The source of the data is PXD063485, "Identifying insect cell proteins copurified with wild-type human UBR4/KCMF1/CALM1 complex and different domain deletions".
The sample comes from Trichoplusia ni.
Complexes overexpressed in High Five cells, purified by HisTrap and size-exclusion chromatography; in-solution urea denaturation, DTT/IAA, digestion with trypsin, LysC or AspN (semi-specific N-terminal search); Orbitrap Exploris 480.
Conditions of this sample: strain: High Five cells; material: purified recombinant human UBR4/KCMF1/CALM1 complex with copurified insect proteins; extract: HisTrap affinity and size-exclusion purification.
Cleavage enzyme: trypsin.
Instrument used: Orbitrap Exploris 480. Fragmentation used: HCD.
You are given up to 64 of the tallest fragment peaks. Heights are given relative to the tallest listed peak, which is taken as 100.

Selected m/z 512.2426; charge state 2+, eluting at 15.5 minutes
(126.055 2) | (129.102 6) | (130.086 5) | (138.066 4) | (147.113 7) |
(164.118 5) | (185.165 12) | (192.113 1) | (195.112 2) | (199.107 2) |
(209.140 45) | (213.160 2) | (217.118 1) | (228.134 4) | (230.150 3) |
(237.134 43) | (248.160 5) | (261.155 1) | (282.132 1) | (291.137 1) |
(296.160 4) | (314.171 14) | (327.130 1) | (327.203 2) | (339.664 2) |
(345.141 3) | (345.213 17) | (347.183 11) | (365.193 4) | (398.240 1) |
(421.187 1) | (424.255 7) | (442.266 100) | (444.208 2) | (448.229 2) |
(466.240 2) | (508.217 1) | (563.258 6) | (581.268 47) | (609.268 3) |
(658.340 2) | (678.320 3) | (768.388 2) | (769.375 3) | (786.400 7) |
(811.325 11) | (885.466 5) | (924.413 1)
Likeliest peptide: VISDTSC(cam)NK (0.90)
Monoisotopic mass: 1022.4703 Da; Matched intensity: 12%; Protein match: Titin homolog (LOC113500926, A0A7E5WB68); Location: 266-274; Taxon: Trichoplusia ni; Residues whose order the peaks leave open: S3-D4
Peak identities:
129.102	y(1)-18
130.086	y(1)-17
147.113	y(1)
185.165	a(2)
213.160	b(2)
261.155	y(2)
421.187	y(3)
508.217	y(4)
609.268	y(5)
811.325	y(7)
924.413	y(8)